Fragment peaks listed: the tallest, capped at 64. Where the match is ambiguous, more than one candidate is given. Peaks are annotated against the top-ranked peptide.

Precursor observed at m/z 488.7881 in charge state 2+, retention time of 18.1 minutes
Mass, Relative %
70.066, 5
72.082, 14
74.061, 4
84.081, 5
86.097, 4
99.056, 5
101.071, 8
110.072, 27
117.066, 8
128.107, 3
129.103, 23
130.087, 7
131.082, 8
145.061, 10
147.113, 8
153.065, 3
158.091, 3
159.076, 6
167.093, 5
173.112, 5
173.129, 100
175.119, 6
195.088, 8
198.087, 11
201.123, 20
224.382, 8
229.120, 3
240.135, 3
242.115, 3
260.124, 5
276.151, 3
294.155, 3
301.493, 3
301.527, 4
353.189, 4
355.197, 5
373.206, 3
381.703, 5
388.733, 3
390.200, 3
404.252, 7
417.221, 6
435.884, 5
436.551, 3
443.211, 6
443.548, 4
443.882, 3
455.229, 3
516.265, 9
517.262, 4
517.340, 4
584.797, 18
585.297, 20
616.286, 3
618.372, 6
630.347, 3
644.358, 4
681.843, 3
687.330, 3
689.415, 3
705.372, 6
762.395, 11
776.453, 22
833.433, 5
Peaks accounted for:
- 72.08: Imm-V
- 74.06: a1
- 84.08: Imm-K-17
- 86.10: Imm-L/I
- 129.10: y1-18
- 130.09: y1-17
- 147.11: y1
- 173.13: a2
- 201.12: b2
- 242.12: SAT-18 internal
- 260.12: SAT internal
- 276.15: y2
- 373.21: SATI internal
- 388.73: y7^2+
- 404.25: y3
- 517.34: y4
- 618.37: y5
- 689.42: y6
- 776.45: y7
Assignment: TVSATIKEK
Est. probability: 99%
Modified residues: none
Theoretical neutral mass: 975.5601 Da
Mass error: +1.6 ppm
Bond coverage: 7 of 8
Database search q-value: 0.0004
Measured neutral mass: 975.562 Da
Residues the ladder does not order: T1-V2

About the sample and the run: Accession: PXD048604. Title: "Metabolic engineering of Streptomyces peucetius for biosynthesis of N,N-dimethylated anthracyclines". The biological material was derived from Streptomyces peucetius subsp. caesius. Enzyme: trypsin. Instrument = Q Exactive HF; fragmentation = HCD.